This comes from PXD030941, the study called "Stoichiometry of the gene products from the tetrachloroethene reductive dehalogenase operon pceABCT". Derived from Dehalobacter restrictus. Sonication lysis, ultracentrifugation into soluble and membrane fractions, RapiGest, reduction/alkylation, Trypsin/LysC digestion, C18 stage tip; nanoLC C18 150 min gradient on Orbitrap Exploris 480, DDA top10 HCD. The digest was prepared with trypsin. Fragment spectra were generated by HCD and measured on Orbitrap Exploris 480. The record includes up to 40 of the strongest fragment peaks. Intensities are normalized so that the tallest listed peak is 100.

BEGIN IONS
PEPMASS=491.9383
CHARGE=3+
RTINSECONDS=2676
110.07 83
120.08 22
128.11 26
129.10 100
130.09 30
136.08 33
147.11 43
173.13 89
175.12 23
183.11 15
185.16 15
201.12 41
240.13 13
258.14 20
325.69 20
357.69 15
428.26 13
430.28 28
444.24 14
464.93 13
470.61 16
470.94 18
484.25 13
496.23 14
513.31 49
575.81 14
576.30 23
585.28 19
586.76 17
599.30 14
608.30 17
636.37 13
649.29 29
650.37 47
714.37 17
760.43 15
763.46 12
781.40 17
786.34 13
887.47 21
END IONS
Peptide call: KLQNYIHM(ox)GVVR - 90%
Formula: C65H108N20O17S; Calculated monoisotopic mass: 1472.7922 Da; Organism: Dehalobacter restrictus; Measured neutral mass: 1472.793 Da; Residues whose order the peaks leave open: K1-I6, H7-M8, G9-V11
Fragment ions:
ion	m/z
y1	175.12
y4	430.28
y6	714.37
y6^2	357.69
b6	760.43
y5-64	513.31
y6-64	650.37
y6-64^2	325.69
y7-64	763.46
y10-17^2	608.30
parent-64^3	470.61
imm. H	110.07
imm. Y	136.08
parent-64^3 iso1	470.94